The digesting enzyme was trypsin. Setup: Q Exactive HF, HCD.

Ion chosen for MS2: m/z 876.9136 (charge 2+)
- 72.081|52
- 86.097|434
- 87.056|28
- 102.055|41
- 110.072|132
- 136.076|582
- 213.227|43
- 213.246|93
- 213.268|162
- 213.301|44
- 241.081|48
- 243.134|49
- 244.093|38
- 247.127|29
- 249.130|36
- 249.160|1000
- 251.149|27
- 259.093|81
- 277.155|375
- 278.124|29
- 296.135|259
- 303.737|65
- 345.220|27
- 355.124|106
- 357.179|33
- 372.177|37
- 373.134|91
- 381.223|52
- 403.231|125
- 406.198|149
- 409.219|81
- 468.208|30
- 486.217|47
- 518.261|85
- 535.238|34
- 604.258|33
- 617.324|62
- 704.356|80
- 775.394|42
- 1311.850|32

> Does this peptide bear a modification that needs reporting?
No, there is none to report.

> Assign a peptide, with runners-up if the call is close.
YIEENLTDASVDRVE (90%)

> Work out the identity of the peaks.
247.127 = y2 +VE | 403.231 = y3 +R | 518.261 = y4 +D | 617.324 = y5 +V | 704.356 = y6 +S | 775.394 = y7 +A | 277.155 = b2 +YI | 406.198 = b3 +E | 535.238 = b4 +E | 249.160 = a2 | 241.081 = int(EE-H2O) | 243.134 = int(IE) | 244.093 = int(EN) | 259.093 = int(EE) | 355.124 = int(EEN-H2O) | 357.179 = int(ENL) | 372.177 = int(IEE) | 373.134 = int(EEN) | 486.217 = int(IEEN) | 72.081 = imm. V | 86.097 = imm. L/I | 87.056 = imm. N | 102.055 = imm. E | 136.076 = imm. Y

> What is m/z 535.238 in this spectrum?
What appears at m/z 535.238 is b4, namely the first 4 residues (YIEE), charge 1+.